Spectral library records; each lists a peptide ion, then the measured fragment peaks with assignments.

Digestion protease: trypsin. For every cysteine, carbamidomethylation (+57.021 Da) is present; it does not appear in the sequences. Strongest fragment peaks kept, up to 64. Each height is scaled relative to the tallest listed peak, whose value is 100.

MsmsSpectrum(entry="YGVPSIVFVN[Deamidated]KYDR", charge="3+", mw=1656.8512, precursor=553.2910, mz=[102.055, 110.072, 120.081, 129.102, 130.086, 136.076, 143.118, 147.113, 157.097, 167.081, 171.113, 173.128, 175.119, 185.092, 185.164, 193.097, 197.128, 201.123, 207.113, 213.159, 221.092, 225.123, 226.118, 243.133, 265.118, 270.180, 280.165, 298.176, 303.324, 319.161, 341.145, 342.202, 354.166, 369.249, 397.243, 441.236, 446.910, 453.208, 472.289, 521.271, 526.347, 544.313, 545.316, 559.309, 562.273, 577.817, 581.303, 621.330, 624.308, 635.349, 650.360, 669.859, 696.330, 698.341, 734.479, 795.400, 813.414, 874.147, 941.476, 942.466, 950.550, 1040.547, 1041.534, 1241.659], intensity=[5, 17, 52, 59, 6, 100, 6, 18, 14, 8, 6, 18, 34, 32, 12, 7, 5, 13, 5, 17, 56, 5, 4, 7, 4, 5, 23, 31, 10, 8, 5, 19, 4, 6, 11, 5, 6, 12, 7, 5, 13, 5, 6, 5, 23, 6, 37, 5, 5, 6, 4, 19, 44, 5, 4, 25, 5, 4, 5, 38, 5, 6, 22, 5], ion=["", "", "imm F", "GV-CO internal", "", "imm Y", "", "", "GV internal", "PS-H2O internal", "", "SI-CO internal", "y1", "PS internal", "IV-CO internal", "a2", "VP internal", "SI internal", "", "IV internal", "b2", "", "", "", "", "", "PSI-H2O internal", "PSI internal", "", "", "", "", "", "", "VPSI internal", "", "", "y3", "", "y8^2+", "", "PSIVF internal", "", "", "", "y9^2+", "y4", "y10^2+", "", "", "", "y11^2+", "y5", "", "", "y6", "", "", "", "y7", "", "", "y8", "y10"])
Confidence: 99%